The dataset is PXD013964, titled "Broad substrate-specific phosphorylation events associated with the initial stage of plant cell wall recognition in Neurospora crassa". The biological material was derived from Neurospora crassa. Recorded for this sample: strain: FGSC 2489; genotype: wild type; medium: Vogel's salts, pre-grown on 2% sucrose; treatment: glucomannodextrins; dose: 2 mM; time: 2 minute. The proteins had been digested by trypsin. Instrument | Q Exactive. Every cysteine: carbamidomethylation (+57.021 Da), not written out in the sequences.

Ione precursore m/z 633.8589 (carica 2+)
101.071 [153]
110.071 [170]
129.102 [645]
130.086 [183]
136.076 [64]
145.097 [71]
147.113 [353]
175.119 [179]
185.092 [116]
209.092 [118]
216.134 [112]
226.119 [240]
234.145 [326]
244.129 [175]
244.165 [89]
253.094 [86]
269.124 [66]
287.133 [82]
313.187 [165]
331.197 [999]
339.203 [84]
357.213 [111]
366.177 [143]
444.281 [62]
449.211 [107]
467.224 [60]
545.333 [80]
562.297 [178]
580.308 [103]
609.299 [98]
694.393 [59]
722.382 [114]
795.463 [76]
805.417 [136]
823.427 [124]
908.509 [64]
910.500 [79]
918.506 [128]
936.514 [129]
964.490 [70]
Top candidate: DKIDHITIPSK
How sure: high
Alternatives: none close
Modifications: none | Elemental formula: C56H95N15O18 | Share of listed intensity explained: 77% | Taxon: Neurospora crassa | Observed mass: 1265.703 Da | Order not shown by the fragments: D1-K2, D4-H5
Assigned peaks:
147.113,y_1
234.145,y_2
331.197,y_3
444.281,y_4
545.333,y_5
910.500,y_8
244.129,b_2
357.213,b_3
609.299,b_5
722.382,b_6
823.427,b_7
936.514,b_8
129.102,y_1-H2O
130.086,y_1-NH3
313.187,y_3-H2O
226.119,b_2-H2O
339.203,b_3-H2O
805.417,b_7-H2O
918.506,b_8-H2O
216.134,a_2
185.092,internal PS
253.094,internal DH
366.177,internal IDH
467.224,internal DHIT
110.071,H immonium